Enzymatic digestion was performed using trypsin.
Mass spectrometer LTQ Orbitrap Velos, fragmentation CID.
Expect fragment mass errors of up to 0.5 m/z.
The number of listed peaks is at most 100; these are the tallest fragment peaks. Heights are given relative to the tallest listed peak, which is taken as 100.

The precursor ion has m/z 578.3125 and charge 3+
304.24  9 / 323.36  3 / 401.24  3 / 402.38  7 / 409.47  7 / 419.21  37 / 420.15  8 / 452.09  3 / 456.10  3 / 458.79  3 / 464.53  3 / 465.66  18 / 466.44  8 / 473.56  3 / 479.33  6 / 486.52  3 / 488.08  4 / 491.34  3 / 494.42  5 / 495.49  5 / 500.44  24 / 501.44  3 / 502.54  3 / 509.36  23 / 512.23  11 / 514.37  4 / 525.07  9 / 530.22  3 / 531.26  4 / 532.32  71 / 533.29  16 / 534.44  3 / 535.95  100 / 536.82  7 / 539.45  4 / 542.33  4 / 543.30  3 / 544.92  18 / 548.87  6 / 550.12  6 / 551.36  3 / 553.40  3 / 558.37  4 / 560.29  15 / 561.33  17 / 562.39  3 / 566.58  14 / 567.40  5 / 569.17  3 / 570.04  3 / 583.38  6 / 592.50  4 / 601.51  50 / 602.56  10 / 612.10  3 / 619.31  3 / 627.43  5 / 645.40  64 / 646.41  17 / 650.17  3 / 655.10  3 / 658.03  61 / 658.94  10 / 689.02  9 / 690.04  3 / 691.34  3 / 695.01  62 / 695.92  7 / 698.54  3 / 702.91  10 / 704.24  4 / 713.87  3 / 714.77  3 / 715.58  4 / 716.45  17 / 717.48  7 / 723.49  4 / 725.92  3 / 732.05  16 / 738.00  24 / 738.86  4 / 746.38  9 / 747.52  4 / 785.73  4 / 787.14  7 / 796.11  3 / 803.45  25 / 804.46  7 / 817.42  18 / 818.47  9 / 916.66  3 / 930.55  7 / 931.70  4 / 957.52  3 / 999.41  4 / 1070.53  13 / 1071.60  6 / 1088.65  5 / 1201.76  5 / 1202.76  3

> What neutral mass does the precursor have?
Using (m/z − 1.00728) × 3, the mass is 1731.916 Da.

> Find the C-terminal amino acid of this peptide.
Arginine (R).

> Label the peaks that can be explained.
m/z 304.24: y2 +ER
m/z 419.21: y3 +D
m/z 532.32: y4 +I
m/z 645.40: y5 +I
m/z 716.45: y6 +A
m/z 803.45: y7 +S
m/z 458.79: y8²⁺ +L
m/z 732.05: y13²⁺
m/z 512.23: b5
m/z 583.38: b6 +A
m/z 746.38: b7 +Y
m/z 817.42: b8 +A
m/z 930.55: b9 +L
m/z 465.66: b9²⁺
m/z 509.36: b10²⁺ +S
m/z 1088.65: b11 +A
m/z 544.92: b11²⁺
m/z 1201.76: b12 +I
m/z 601.51: b12²⁺
m/z 658.03: b13²⁺ +I
m/z 401.24: y3-H2O
m/z 500.44: b10-H2O²⁺
m/z 535.95: b11-H2O²⁺
m/z 420.15: y3+i
m/z 533.29: y4+i
m/z 646.41: y5+i
m/z 717.48: y6+i
m/z 747.52: b7+i
m/z 804.46: y7+i
m/z 818.47: b8+i
m/z 931.70: b9+i
m/z 1202.76: b12+i

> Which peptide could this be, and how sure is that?
AAQQLAYALSAIIDER
Confidence: firm, 99%